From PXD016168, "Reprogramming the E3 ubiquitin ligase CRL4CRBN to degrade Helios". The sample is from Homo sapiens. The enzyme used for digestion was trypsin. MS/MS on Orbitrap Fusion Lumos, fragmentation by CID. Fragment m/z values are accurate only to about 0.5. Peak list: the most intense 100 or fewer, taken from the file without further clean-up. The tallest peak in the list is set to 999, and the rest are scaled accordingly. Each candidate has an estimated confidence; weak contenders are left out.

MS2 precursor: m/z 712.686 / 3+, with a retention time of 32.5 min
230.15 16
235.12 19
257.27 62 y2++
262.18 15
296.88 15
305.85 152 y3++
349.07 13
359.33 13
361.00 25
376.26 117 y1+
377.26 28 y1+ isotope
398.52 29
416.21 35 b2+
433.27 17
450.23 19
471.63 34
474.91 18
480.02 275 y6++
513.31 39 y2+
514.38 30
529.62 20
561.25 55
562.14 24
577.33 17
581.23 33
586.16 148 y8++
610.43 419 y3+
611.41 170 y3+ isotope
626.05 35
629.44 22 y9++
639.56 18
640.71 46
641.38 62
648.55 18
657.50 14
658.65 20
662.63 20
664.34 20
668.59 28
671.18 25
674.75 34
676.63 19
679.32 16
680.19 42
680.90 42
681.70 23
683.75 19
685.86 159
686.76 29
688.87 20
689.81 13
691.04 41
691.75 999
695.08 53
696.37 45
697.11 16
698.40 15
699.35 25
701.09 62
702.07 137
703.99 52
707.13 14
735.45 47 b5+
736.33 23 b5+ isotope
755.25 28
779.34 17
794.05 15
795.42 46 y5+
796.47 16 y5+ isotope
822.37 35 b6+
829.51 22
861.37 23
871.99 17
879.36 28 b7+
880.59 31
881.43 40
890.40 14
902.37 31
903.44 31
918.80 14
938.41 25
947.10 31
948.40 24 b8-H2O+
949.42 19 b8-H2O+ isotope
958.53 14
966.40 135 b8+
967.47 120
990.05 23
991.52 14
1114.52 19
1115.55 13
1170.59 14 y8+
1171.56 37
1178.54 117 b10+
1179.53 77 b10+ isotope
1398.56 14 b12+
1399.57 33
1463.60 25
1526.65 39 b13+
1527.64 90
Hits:
* [TMT6plex]-ADM[Oxidation]TASGSPDYGQPHK[TMT6plex] (confidence 0.99)
PTMs: a TMT 6/10/11-plex tag on the N-terminus, oxidation on M3 and a TMT 6/10/11-plex tag on K16; Elemental formula: C85[13C]8H144N22[15N]2O31S; Monoisotopic mass: 2135.0359 Da; Bonds covered: 11 of 15; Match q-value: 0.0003; Organism: Homo sapiens; Neutral mass: 2135.036 Da; Order taken from the database: A1-D2, M3-A5, P9-D10